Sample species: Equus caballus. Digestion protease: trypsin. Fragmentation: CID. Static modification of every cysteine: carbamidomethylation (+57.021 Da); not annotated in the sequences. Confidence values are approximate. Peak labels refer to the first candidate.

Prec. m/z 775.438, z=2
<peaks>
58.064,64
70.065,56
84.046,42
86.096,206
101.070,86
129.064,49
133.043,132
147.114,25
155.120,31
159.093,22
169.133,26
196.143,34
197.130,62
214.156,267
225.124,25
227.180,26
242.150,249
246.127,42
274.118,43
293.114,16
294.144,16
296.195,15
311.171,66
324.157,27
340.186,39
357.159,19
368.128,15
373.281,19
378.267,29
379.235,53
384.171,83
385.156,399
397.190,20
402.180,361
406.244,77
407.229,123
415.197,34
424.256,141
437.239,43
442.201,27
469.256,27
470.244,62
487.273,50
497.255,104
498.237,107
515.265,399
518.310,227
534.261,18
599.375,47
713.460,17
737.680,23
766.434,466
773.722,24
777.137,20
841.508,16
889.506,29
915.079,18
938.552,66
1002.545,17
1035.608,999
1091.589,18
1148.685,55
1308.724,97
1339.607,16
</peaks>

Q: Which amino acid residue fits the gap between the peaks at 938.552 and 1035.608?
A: The gap comes to 97.056. The residue that fits is proline (P), residue mass 97.053.

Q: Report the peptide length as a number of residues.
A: A total of 13 residues.

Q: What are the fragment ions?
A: 147.114 -> y1+ +K, 373.281 -> y3+ +LL, 599.375 -> y5+ +PE, 841.508 -> y7+ +EL, 938.552 -> y8+ +P, 1035.608 -> y9+ +P, 518.310 -> y9++, 1148.685 -> y10+ +I, 1308.724 -> y11+ +C, 242.150 -> b2+ +QI, 402.180 -> b3+ +C, 515.265 -> b4+ +I, 225.124 -> b2-NH3+, 384.171 -> b3-H2O+, 385.156 -> b3-NH3+, 497.255 -> b4-H2O+, 498.237 -> b4-NH3+, 101.070 -> a1+, 214.156 -> a2+, 487.273 -> a4+, 766.434 -> precursor-H2O++, 324.157 -> internal PPE, 340.186 -> internal PEL, 437.239 -> internal IPPE, 70.065 -> immonium P, 84.046 -> immonium E-H2O, 86.096 -> immonium L/I, 133.043 -> immonium C(cam)

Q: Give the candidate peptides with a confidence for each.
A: QICIPPELPELLK [secure]

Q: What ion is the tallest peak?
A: The ion at m/z 1035.608 is y9+, corresponding to the last 9 residues (PPELPELLK), charge 1+.